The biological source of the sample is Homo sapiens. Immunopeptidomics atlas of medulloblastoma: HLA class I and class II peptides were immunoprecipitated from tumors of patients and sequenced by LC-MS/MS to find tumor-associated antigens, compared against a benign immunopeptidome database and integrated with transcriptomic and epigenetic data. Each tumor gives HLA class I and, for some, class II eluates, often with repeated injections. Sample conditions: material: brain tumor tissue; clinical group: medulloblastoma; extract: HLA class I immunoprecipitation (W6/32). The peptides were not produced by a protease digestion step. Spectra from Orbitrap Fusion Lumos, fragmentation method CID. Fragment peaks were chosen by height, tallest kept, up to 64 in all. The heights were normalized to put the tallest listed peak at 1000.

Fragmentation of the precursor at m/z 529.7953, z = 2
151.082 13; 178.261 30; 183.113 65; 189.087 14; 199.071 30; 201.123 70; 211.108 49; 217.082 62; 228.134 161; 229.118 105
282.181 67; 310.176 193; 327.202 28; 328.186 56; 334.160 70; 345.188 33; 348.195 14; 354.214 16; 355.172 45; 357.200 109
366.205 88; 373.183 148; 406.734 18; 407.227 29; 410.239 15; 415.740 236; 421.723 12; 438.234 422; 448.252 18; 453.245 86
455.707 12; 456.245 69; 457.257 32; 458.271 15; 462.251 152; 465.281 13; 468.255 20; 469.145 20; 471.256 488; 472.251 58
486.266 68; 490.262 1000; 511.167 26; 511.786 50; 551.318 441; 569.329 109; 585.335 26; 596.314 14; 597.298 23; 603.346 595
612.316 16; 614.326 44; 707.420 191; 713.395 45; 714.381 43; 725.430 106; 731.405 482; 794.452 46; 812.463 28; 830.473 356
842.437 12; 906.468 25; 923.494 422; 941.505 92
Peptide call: EVVQIRSEV
Certainty: 99%
Elemental formula: C45H79N13O16
Precursor error: -0.7 ppm
Share of listed intensity explained: 91%
Bond coverage: 7 of 8
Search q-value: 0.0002
From protein: Ankycorbin (RAI14, Q9P0K7)
Residues the ladder does not order: E1-V2
Annotation:
  334.16 y3 +SEV
  490.26 y4 +R
  603.35 y5 +I
  731.41 y6 +Q
  366.21 y6^2
  830.47 y7 +V
  415.74 y7^2
  229.12 b2 +EV
  328.19 b3 +V
  456.25 b4 +Q
  569.33 b5 +I
  725.43 b6 +R
  812.46 b7 +S
  406.73 b7^2
  941.51 b8 +E
  471.26 b8^2
  472.25 y4-H2O
  585.34 y5-H2O
  713.40 y6-H2O
  714.38 y6-NH3
  357.20 y6-H2O^2
  407.23 y7-NH3^2
  211.11 b2-H2O
  310.18 b3-H2O
  438.23 b4-H2O
  551.32 b5-H2O
  707.42 b6-H2O
  354.21 b6-H2O^2
  794.45 b7-H2O
  923.49 b8-H2O
  462.25 b8-H2O^2
  201.12 a2
  189.09 SE-CO internal
  199.07 SE-H2O internal
  217.08 SE internal
  228.13 VQ internal
  327.20 VVQ internal
  355.17 RSE-H2O internal
  373.18 RSE internal
  486.27 IRSE internal